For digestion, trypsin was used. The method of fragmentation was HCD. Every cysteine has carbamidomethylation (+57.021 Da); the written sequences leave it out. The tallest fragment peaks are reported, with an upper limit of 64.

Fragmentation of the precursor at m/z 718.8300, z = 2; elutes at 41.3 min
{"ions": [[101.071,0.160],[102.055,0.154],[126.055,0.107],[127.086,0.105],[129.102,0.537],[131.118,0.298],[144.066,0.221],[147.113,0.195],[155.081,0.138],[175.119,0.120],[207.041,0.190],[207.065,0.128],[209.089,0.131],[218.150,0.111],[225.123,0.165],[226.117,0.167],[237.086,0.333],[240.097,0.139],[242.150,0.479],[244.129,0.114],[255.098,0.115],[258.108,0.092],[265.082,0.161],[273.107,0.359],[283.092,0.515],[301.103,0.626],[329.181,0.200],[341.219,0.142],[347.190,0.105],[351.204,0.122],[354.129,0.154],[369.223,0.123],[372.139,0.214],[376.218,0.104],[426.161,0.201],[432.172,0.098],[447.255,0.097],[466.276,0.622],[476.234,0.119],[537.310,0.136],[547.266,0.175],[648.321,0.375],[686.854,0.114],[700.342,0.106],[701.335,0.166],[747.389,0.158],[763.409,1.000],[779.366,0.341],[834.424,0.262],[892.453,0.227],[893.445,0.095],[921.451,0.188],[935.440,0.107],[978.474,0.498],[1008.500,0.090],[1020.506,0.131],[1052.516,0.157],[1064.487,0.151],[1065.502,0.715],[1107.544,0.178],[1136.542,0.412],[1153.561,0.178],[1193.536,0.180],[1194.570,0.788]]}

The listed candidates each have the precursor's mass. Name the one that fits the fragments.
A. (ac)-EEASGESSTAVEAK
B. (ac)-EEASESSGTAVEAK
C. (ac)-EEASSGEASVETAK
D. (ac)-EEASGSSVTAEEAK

D. Number of matched b and y ions: 9 for A, 8 for B, 8 for C and 14 for D.

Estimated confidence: high, 90%
Explained peaks: 102.06 -> E immonium, 129.10 -> y1-H2O, 144.07 -> a1, 147.11 -> y1, 218.15 -> y2, 273.11 -> a2, 283.09 -> b2-H2O, 301.10 -> b2, 329.18 -> y3-H2O, 347.19 -> y3, 354.13 -> b3-H2O, 372.14 -> b3, 476.23 -> y4, 547.27 -> y5, 648.32 -> y6, 747.39 -> y7, 834.42 -> y8, 921.45 -> y9, 978.47 -> y10, 1065.50 -> y11, 1136.54 -> y12